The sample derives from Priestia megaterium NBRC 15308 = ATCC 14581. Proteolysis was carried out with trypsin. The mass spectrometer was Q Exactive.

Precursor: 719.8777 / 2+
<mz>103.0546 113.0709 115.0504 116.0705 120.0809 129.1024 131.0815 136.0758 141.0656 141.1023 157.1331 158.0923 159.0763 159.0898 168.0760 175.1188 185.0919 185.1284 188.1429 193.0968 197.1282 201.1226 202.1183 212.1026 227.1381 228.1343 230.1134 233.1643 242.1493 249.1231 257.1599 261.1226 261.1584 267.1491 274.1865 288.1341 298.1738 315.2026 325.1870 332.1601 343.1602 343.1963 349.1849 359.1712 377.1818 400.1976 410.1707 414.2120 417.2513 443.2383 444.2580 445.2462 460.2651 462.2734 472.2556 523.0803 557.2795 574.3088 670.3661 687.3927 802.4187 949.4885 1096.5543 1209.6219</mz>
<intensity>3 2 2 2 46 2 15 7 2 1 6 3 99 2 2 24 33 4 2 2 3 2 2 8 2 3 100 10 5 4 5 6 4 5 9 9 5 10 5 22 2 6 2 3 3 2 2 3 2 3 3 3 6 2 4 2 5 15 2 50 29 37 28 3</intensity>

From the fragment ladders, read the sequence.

The neutral mass calculated from the precursor m/z 719.8777 and charge 2+ is 1437.741 Da.

y ions in order from the C-terminus, measured from water plus a proton (19.018):
y1 175.1188: +156.1010 = R
y2 274.1865: +99.0677 = V
y3 460.2651: +186.0786 = W
y4 574.3088: +114.0437 = N
y5 687.3927: +113.0839 = L/I
y6 802.4187: +115.0260 = D
y7 949.4885: +147.0698 = F
y8 1096.5543: +147.0658 = F
Gap from the last y ion to MH+: 342.19 = a gap that could be R + W

b fragments, read from the N-terminus, starting with one proton (1.007):
b2 159.0763: +158.0690 = a gap that could be A + S, or G + T
b3 230.1134: +71.0371 = A
b4 343.1963: +113.0829 = L/I

From these steps alone: [158.0690]ALFFDLNWVR. Any L could be I.

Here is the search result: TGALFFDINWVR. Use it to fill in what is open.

TG accounts for the 158.0690 gap (calc. 158.069).
Whole peptide: calculated 1437.740 Da, measured 1437.741.

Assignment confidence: near certain, 99%
Matched peaks:
- immonium F, 120.0809
- a2, 131.0815
- b2-H2O, 141.0656
- int(AL-CO), 157.1331
- y1-NH3, 158.0923
- b2, 159.0763
- immonium W, 159.0898
- y1, 175.1188
- int(AL), 185.1284
- a3, 202.1183
- b3-H2O, 212.1026
- int(IN), 228.1343
- b3, 230.1134
- int(LF-CO), 233.1643
- int(GAL), 242.1493
- y2-NH3, 257.1599
- int(LF), 261.1584
- y2, 274.1865
- a4, 315.2026
- b4-H2O, 325.1870
- int(DIN), 343.1602
- b4, 343.1963
- int(NWV), 400.1976
- int(FFD), 410.1707
- int(INW), 414.2120
- y3-NH3, 443.2383
- y3, 460.2651
- b5-H2O, 472.2556
- y4-NH3, 557.2795
- y4, 574.3088
- y5-NH3, 670.3661
- y5, 687.3927
- y6, 802.4187
- y7, 949.4885
- y8, 1096.5543